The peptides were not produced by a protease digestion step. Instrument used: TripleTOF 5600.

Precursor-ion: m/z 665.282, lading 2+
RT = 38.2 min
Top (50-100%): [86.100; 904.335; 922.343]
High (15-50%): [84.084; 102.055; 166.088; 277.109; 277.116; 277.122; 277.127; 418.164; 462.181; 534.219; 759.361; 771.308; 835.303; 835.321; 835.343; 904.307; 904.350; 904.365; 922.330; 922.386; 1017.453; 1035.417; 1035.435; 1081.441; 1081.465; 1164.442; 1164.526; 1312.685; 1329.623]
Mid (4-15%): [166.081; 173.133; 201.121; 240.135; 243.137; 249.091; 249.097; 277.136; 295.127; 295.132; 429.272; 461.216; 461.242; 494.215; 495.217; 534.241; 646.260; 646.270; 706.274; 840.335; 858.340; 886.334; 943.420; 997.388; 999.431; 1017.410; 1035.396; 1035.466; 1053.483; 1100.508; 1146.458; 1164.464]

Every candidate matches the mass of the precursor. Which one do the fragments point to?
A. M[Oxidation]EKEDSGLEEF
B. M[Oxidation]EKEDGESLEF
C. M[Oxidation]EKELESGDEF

B
Match counts for b and y ions: 6 for A, 10 for B and 6 for C.

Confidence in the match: 99%
Identified fragments: E immonium at 102.055, y1 at 166.088, a2 at 249.091, y2-H2O at 277.116, y2 at 295.127, b7++ at 418.164, b4 at 534.219, b6 at 706.274, b7 at 835.321, b8-H2O at 904.335, b8 at 922.343, b9-H2O at 1017.410, b9 at 1035.435, y9-H2O at 1035.466, y9 at 1053.483, b10-H2O at 1146.458, b10 at 1164.464, y10-H2O at 1164.526